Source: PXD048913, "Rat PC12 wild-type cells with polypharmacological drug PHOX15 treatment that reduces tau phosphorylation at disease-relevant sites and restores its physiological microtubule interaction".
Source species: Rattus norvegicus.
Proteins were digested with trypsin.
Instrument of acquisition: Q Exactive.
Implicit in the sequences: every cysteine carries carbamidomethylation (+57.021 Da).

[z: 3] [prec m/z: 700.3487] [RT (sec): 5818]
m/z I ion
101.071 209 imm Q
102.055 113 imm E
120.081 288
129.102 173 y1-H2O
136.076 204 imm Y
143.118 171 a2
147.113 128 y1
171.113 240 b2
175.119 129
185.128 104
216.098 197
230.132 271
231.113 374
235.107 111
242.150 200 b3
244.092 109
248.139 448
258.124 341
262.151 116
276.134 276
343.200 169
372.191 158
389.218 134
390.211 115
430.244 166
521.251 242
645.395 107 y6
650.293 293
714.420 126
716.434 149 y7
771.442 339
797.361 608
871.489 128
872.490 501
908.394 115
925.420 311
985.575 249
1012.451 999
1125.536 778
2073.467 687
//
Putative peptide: GLAYVEYENESQASQAVLK, strong, 90%
PTMs: none
Formula: C92H143N23O33
Theoretical neutral mass: 2098.0219 Da
Precursor mass error: +1.1 ppm
Explained intensity: 16%
From protein: Spliceosome associated factor 3, U4/U6 recycling protein (Sart3, D3ZAS8)
Neutral mass: 2098.024 Da
Stretches of unproven order: G1-L2, Y4-Q12, S14-L18
Another precursor seems to contribute: QFLSQFEMQSR, charge 2, m/z 700.83; its peaks: 175.119 (y1), 262.151 (y2), 276.134 (b2), 389.218 (b3), 390.211 (y3), 521.251 (y4), 650.293 (y5), 797.361 (y6), 925.420 (y7), 1012.451 (y8), 1125.536 (y9)